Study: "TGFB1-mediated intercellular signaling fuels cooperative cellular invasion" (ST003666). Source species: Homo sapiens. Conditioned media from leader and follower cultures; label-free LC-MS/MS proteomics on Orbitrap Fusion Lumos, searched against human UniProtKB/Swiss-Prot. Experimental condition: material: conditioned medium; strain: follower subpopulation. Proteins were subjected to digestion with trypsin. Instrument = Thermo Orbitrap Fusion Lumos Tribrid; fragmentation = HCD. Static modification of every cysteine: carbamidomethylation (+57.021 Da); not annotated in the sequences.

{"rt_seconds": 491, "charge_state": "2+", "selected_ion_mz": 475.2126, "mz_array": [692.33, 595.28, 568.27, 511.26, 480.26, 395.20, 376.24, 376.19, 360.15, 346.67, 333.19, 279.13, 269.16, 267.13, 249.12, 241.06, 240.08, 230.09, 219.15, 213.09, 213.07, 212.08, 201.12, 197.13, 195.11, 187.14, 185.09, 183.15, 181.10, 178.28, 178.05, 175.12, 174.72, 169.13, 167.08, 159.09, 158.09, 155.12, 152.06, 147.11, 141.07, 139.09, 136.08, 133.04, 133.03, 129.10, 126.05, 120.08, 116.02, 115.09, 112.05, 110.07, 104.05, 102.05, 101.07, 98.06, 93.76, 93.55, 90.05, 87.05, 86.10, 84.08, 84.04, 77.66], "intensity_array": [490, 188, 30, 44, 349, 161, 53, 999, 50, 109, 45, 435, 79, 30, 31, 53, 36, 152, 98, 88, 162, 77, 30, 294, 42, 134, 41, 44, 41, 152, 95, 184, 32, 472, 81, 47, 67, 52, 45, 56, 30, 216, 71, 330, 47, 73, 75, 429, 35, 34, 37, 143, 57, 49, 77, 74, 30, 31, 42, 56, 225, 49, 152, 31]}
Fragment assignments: 120.08 = imm F; 133.04 = a1; 158.09 = y1-NH3; 175.12 = y1; 230.09 = a2; 240.08 = b2-H2O; 333.19 = y3; 346.67 = y6^2+; 360.15 = internal-PDF; 395.20 = y7^2+; 480.26 = y4; 595.28 = y5; 692.33 = y6
Top hit: CPPDFTGR, probability 99%
Modifications: only the fixed ones
Elemental formula: C40H60N12O13S
Theoretical neutral mass: 948.4124 Da
Mass error: -1.8 ppm
Intensity explained: 32%
Bond coverage: 6 of 7
Source protein: Latent-transforming growth factor beta-binding protein 3 (LTBP3, Q9NS15)
Protein positions: 131-138
Species: Homo sapiens
Peptide ends: one end was not made by the enzyme